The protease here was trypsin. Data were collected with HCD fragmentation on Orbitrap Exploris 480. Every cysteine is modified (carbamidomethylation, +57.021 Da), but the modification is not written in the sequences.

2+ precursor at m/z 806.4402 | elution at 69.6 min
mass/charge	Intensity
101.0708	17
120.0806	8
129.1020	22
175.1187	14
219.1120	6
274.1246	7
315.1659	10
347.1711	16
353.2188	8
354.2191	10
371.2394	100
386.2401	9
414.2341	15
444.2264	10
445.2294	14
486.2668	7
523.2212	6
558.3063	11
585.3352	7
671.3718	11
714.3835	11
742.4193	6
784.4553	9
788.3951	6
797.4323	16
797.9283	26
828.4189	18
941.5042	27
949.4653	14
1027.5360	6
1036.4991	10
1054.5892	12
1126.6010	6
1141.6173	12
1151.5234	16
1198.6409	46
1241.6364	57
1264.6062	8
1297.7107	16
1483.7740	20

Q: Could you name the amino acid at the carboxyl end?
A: That is arginine (R).

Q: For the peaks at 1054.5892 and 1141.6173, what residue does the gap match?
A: Spacing 87.0281 -> serine (S), residue mass 87.0320.

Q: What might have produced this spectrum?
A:
1) KGEVGSILNEVDPVR - 99%

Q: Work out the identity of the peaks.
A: 175.1187: y1, 315.1659: b3, 371.2394: y3, 386.2401: a4, 414.2341: b4, 486.2668: y4, 585.3352: y5, 671.3718: b7, 714.3835: y6, 784.4553: b8, 797.4323: precursor-H2O++, 797.9283: precursor-NH3++, 828.4189: y7, 941.5042: y8, 1027.5360: b10, 1054.5892: y9, 1126.6010: b11, 1141.6173: y10, 1198.6409: y11, 1241.6364: b12, 1297.7107: y12, 1483.7740: y14

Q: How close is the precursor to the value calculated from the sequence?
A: Theory gives m/z 806.4387; the error is then +1.9 ppm.

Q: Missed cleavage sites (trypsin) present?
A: 1 found, after K1.

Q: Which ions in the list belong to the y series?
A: y1, y3, y4, y5, y6, y7, y8, y9, y10, y11, y12 and y14.

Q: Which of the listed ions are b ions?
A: b3, b4, b7, b8, b10, b11 and b12.